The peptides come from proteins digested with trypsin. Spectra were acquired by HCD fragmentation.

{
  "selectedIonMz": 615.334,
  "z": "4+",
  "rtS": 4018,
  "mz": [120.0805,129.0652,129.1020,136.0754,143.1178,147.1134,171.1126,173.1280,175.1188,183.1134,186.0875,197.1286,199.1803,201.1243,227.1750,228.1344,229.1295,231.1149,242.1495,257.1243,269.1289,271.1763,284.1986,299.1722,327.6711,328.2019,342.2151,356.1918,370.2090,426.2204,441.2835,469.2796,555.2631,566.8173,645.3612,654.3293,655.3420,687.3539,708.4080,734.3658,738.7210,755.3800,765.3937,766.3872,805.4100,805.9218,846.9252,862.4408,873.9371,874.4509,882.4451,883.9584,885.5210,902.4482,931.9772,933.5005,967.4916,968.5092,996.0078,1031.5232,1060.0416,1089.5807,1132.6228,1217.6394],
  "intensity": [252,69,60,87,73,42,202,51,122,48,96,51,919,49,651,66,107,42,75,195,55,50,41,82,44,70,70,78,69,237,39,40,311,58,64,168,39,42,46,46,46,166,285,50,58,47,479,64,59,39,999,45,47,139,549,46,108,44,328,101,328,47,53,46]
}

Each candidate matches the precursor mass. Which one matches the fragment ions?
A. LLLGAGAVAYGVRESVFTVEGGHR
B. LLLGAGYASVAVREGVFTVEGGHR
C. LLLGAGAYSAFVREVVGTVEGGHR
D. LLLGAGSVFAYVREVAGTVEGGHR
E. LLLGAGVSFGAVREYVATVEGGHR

A, which is LLLGAGAVAYGVRESVFTVEGGHR. Matched b and y ions stand at 17 for A, 12 for B, 12 for C, 13 for D and 13 for E.

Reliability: 99%
Assignments: 120.0805 -> imm(F), 129.0652 -> int GA, 136.0754 -> imm(Y), 143.1178 -> int LG-CO, 171.1126 -> int LG, 173.1280 -> int TV-CO, 175.1188 -> y1, 183.1134 -> int TV-H2O, 186.0875 -> int GAG, 199.1803 -> a2, 201.1243 -> int TV, 227.1750 -> b2, 228.1344 -> int GAV, 242.1495 -> int LGA, 257.1243 -> int GAGA, 269.1289 -> y5-H2O++, 284.1986 -> int LLG, 299.1722 -> int LGAG, 327.6711 -> y6++, 426.2204 -> y4, 555.2631 -> y5, 654.3293 -> y6, 687.3539 -> y12++, 755.3800 -> y7, 765.3937 -> y14++, 846.9252 -> y15++, 873.9371 -> y16-NH3++, 882.4451 -> y16++, 902.4482 -> y8, 931.9772 -> y17++, 967.4916 -> y18++, 996.0078 -> y19++, 1031.5232 -> y20++, 1060.0416 -> y21++